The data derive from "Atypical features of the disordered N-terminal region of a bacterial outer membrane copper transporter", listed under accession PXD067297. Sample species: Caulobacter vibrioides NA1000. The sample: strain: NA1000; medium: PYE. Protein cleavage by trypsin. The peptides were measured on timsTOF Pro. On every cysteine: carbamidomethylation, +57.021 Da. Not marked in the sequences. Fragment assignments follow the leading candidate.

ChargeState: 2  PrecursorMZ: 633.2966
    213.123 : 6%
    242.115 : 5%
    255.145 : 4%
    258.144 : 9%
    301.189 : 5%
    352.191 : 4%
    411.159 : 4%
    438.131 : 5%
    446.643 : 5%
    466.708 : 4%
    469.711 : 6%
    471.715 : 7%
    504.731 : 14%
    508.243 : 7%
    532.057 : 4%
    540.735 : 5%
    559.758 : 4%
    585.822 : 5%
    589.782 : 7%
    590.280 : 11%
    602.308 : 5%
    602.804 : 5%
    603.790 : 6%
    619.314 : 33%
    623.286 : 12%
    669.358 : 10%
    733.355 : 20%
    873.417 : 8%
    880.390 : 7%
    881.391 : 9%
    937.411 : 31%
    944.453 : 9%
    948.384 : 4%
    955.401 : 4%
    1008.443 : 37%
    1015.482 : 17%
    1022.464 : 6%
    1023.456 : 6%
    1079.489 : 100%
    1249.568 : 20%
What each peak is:
| m/z | ion |
|---|---|
| 619.314 | y5 |
| 733.355 | y6 |
| 880.390 | y7 |
| 937.411 | y8 |
| 1008.443 | y9 |
| 504.731 | y9++ |
| 1079.489 | y10 |
| 589.782 | y11++ |
| 258.144 | b3 |
| 669.358 | y6-CH4SO |
| 873.417 | y8-CH4SO |
| 944.453 | y9-CH4SO |
| 1015.482 | y10-CH4SO |
Sequences that fit:
1) SVAAGM(ox)NPM(ox)DLK | 99%
PTMs: oxidation on M6 and oxidation on M9 | Precursor error: -0.4 ppm | Intensity explained: 64% | Cleavages seen: 7 of 11 | Organism: Caulobacter vibrioides | Neutral mass: 1264.579 Da | Residues the ladder does not order: P8-K12